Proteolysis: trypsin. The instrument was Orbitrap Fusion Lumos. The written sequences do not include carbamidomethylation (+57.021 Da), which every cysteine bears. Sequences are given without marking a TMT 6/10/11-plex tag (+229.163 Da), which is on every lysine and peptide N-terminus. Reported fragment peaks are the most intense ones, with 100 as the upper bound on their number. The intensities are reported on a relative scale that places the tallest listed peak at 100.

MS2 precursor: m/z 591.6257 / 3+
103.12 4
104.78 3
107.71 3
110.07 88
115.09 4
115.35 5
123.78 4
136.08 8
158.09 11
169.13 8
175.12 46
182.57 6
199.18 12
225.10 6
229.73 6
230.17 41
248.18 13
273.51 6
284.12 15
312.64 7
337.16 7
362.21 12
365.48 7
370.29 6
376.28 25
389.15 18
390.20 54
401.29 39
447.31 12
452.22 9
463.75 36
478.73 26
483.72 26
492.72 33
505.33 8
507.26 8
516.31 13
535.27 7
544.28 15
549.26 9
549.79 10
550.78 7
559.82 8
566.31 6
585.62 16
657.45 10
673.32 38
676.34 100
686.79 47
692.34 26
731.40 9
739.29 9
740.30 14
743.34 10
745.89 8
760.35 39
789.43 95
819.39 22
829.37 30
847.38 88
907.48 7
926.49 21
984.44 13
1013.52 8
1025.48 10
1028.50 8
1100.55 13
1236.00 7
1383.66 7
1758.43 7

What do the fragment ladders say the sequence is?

Precursor at m/z 591.6257 and 3+, hence neutral mass 1771.855 Da.

In the y series, reading runs from the C-terminus and begins at water plus a proton (19.018):
y1 175.12: +156.10 = R
y3 401.29: +226.17 = possibly L/I + L/I
y4 516.31: +115.02 = D
y5 676.34: +160.03 = C(+57.02)
y6 789.43: +113.09 = L/I
y7 926.49: +137.06 = H
y8 1013.52: +87.03 = S
y9 1100.55: +87.03 = S
y 1383.66: +283.11 = an open gap
Going from the last y ion to the whole peptide (MH+): 389.20 = C(+57.02) with the terminal +229.16

b series, read from the N-terminus, beginning at a proton (1.007):
b1 390.20: +389.19 = C(+57.02) with the terminal +229.16
b3 544.28: +154.08 = a gap, perhaps G + P
b4 673.32: +129.04 = E
b5 760.35: +87.03 = S
b6 847.38: +87.03 = S
b7 984.44: +137.06 = H

These singly charged ions give only part of the sequence: C{154.08}ESSHLCD{226.17}R. L stands for leucine or isoleucine, which have the same mass.

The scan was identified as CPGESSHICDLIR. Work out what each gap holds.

The gap of 154.08 is PG, calculated 154.074.
The gap of 226.17 is LI, calculated 226.168.
Its calculated mass is 1771.855 Da, and the precursor gives 1771.855.

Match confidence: very strong, 99%
What each peak is: Imm-H at 110.07 | y1-NH3 at 158.09 | y1 at 175.12 | int(SH) at 225.10 | intact tag at 230.17 | int(PGE) at 284.12 | a1 at 362.21 | int(ICD) at 389.15 | b1 at 390.20 | y3 at 401.29 | y7²⁺ at 463.75 | b7-H2O²⁺ at 483.72 | b7²⁺ at 492.72 | y8²⁺ at 507.26 | y4 at 516.31 | b3 at 544.28 | b8²⁺ at 549.26 | y9²⁺ at 550.78 | prec-H2O³⁺ at 585.62 | b4 at 673.32 | y5 at 676.34 | b10²⁺ at 686.79 | y12²⁺ at 692.34 | b11²⁺ at 743.34 | b5 at 760.35 | y6 at 789.43 | a6 at 819.39 | b6-H2O at 829.37 | b6 at 847.38 | y7 at 926.49 | b7 at 984.44 | y8 at 1013.52 | y9 at 1100.55 | y12 at 1383.66